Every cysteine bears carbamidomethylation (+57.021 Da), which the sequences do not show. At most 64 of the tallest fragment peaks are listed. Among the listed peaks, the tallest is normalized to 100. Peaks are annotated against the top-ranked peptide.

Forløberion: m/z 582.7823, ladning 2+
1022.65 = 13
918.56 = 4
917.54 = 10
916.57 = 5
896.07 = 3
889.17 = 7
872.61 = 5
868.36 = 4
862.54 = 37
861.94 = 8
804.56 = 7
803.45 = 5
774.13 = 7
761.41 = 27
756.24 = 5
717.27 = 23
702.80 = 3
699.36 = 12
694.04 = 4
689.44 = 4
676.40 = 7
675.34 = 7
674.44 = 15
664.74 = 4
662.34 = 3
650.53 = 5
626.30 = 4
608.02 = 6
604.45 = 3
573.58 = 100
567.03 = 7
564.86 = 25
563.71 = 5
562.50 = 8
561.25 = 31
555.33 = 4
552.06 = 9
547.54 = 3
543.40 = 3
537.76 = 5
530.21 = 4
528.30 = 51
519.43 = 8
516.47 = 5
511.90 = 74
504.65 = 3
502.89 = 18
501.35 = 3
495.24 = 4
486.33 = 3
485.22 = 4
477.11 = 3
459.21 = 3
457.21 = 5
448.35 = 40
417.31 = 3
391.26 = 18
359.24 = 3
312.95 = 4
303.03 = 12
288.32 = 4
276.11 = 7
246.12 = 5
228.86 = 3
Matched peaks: 276.11: y2 +EK; 391.26: y3 +D; 448.35: y4 +G; 561.25: y5 +I; 674.44: y6 +L; 761.41: y7 +S; 862.54: y8 +T; 1022.65: y9 +C; 511.90: y9++; 303.03: b3 +AAC; 604.45: b6 +TSL; 717.27: b7 +I; 502.89: y9-H2O++; 699.36: b7-H2O; 573.58: parent-H2O++; 675.34: y6 M+1
Leading candidate: AACTSLIGDEK
Conf.: very high, 99%
Modifications: only the fixed ones
Chemical formula: C47H81N13O19S
Monoisotopic mass: 1163.5492 Da
Precursor mass error: +0.7 ppm
Cleavages seen: 8 of 10
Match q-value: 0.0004
Protein match: Chaperonin GroEL (groL, A0A136WF42)
Location: 426-436
Organism: Anaerotignum neopropionicum
Observed mass: 1163.550 Da
Residues the ladder does not order: E10-K11

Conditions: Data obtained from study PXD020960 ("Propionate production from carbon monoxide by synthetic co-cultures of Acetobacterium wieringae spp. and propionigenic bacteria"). Organisms in this study: Acetobacterium wieringae and Anaerotignum neopropionicum DSM 3847. The study asks how a synthetic co-culture of the carboxydotrophic acetogen Acetobacterium wieringae strain JM and the propionigenic Anaerotignum neopropionicum converts carbon monoxide into propionate. Co-cultures grown on CO with acetate were sampled for proteomics at the acetogenic phase (day 4) and at later propionigenic phases (days 11 and 15); gel lanes were cut into slices and measured separately. Recorded for this sample: strain: Acetobacterium wieringae strain JM + Anaerotignum neopropionicum DSM 3847; material: cell pellet; treatment: carbon monoxide with 20 mM acetate; medium: basal medium with 1 mM formate, 0.1 g/L yeast extract, 20 mM acetate, CO/N2/CO2 (50:30:20) headspace; time: day 15; extract: SDS lysate, in-gel trypsin digest; fraction: gel slice 2. Protein digestion was performed with trypsin. Instrument: LTQ Orbitrap (fragmentation by CID). Fragments were measured at unit resolution, so match them within 0.5 m/z.